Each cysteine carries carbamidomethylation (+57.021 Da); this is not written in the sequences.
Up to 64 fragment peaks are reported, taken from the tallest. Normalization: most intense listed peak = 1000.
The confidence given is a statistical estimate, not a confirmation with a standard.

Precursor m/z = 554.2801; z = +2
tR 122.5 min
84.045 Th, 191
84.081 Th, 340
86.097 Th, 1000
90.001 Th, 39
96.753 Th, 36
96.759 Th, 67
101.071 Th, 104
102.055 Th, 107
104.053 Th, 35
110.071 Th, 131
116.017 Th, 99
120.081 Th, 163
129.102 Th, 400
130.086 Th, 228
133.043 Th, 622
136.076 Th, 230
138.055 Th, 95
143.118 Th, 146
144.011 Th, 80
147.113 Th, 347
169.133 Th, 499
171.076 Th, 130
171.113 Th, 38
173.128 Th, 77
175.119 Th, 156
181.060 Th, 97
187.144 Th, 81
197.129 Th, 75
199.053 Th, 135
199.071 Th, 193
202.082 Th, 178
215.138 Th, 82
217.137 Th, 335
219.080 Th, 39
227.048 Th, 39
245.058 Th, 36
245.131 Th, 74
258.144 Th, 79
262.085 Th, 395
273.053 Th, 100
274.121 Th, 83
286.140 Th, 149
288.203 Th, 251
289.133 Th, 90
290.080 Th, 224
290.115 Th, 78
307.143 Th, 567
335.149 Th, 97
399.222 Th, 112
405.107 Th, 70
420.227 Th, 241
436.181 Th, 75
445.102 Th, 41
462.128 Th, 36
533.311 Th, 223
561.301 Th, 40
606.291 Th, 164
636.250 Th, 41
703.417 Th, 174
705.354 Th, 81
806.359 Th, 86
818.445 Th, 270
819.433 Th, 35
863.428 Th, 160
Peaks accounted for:
  147.113 y1 +K
  436.181 y3 +CE
  606.291 y5 +GL
  705.354 y6 +V
  863.428 y8 +SA
  245.131 b2 +LM
  129.102 y1-H2O
  130.086 y1-NH3
  258.144 y2-H2O
  217.137 a2
  290.115 int(MSA)
  84.045 imm. E-H2O
  84.081 imm. K-NH3
  86.097 imm. L/I
  102.055 imm. E
  104.053 imm. M
  133.043 imm. C(cam)
Match: LMSAVGLCEK 95%
Molecular formula: C46H82N12O15S2 | Mass error: -0.7 ppm | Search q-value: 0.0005 | Protein: Pyrroline-5-carboxylate reductase (TRIADDRAFT_27568, B3S202) | Residues: 149-158 | Neutral mass: 1106.546 Da
Apparently also in the isolation window: CEDGILLCK, 2+, precursor 554.26. Ions: b2 290.080, y2 307.143, b3 405.107, y3 420.227, b4 462.128, y4 533.311, y6 703.417, y7 818.445

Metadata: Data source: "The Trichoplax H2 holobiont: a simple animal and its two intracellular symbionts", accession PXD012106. The material is from Trichoplax sp. H2. Digestion was done with trypsin. The measurements used Q Exactive as the mass spectrometer and HCD for fragmentation.